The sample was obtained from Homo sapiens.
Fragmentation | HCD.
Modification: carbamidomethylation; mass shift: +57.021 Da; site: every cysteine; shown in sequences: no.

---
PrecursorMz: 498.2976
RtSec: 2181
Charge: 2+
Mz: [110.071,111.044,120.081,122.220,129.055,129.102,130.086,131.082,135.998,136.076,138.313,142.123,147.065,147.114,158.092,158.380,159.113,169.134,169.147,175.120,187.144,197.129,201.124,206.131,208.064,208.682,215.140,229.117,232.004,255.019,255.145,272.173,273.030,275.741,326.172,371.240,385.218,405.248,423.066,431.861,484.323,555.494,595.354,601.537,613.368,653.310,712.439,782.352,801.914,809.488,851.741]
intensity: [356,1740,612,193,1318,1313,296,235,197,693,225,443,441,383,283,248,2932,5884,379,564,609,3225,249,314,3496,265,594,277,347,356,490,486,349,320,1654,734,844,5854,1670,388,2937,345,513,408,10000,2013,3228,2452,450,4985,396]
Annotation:
y5	613.368
internal VP-CO	169.134
y7^2+	405.248
y7	809.488
y6	712.439
internal VP	197.129
y4	484.323
a2	159.113
internal PVE	326.172
y3	371.240
y1	175.120
y5-H2O	595.354
y2-NH3	255.145
y2	272.173
y1-NH3	158.092
internal VE	229.117
internal VE-CO	201.124
Assignment: SVPVEIVPR
P(correct): 0.99
PTMs: none; Chemical formula: C45H78N12O13; Bond coverage: 7 of 8; Source protein: Protocadherin alpha-C1 (PCDHAC1, Q9H158); Taxon: Homo sapiens; Precursor neutral mass: 994.581 Da; Order not shown by the fragments: S1-V2